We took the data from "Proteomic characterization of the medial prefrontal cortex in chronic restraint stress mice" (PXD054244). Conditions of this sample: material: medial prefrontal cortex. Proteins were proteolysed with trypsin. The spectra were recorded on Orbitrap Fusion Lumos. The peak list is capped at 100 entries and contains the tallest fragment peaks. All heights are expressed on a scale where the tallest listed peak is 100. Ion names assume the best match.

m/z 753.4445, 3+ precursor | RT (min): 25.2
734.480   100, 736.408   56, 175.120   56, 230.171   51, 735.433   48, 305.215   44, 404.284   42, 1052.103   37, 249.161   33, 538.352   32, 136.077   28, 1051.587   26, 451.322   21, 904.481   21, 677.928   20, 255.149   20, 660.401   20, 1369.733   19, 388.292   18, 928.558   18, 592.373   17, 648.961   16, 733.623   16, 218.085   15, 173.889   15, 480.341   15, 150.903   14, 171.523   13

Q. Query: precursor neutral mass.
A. 2257.312 Da, where the mass equals 3 times (m/z − 1.00728).

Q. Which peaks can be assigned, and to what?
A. [(451.322, "y1"), (538.352, "y2"), (734.480, "y4"), (677.928, "y7^2"), (735.433, "y8^2"), (404.284, "b1"), (660.401, "b4"), (904.481, "b6"), (305.215, "cleaved tag")]

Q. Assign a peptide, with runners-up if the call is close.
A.
1) [TMTpro]-VGQAEDSTK[TMTpro]PVSK[TMTpro] [99%]